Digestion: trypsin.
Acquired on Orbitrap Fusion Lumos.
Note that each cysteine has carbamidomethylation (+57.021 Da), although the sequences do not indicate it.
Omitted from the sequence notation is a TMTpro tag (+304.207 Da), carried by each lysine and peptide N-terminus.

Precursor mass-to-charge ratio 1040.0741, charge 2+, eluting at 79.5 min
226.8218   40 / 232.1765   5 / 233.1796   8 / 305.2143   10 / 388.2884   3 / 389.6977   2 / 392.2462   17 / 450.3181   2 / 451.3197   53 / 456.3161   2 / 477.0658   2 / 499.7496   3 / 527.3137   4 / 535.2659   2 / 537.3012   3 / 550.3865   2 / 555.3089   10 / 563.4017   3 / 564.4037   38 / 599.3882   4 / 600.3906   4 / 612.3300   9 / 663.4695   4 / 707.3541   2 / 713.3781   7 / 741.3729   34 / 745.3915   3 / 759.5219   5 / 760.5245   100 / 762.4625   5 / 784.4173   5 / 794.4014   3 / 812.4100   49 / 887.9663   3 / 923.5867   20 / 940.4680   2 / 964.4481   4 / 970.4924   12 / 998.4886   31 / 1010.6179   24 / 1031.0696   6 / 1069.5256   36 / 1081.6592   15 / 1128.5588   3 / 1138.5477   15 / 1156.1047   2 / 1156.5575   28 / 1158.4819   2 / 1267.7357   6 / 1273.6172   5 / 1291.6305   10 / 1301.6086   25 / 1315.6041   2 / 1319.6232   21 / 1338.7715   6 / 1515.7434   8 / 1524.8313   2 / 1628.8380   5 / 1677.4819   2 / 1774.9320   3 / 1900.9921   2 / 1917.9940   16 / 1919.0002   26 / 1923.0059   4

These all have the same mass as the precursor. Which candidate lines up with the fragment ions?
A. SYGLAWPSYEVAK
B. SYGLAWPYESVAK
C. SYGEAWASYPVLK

Answer: C (SYGEAWASYPVLK).

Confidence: high, 99%
Interpreted peaks: 451.3197 y1 +K | 564.4037 y2 +L | 663.4695 y3 +V | 760.5245 y4 +P | 923.5867 y5 +Y | 1010.6179 y6 +S | 1081.6592 y7 +A | 1267.7357 y8 +W | 1338.7715 y9 +A | 1524.8313 y11 +GE | 392.2462 b1 +S | 555.3089 b2 +Y | 612.3300 b3 +G | 741.3729 b4 +E | 812.4100 b5 +A | 998.4886 b6 +W | 1069.5256 b7 +A | 1156.5575 b8 +S | 1319.6232 b9 +Y | 1515.7434 b11 +PV | 1628.8380 b12 +L | 537.3012 b2-H2O | 794.4014 b5-H2O | 1138.5477 b8-H2O | 1301.6086 b9-H2O | 527.3137 a2 | 713.3781 a4 | 784.4173 a5 | 970.4924 a6 | 1128.5588 a8 | 1291.6305 a9 | 1031.0696 prec-H2O++ | 305.2143 tag ion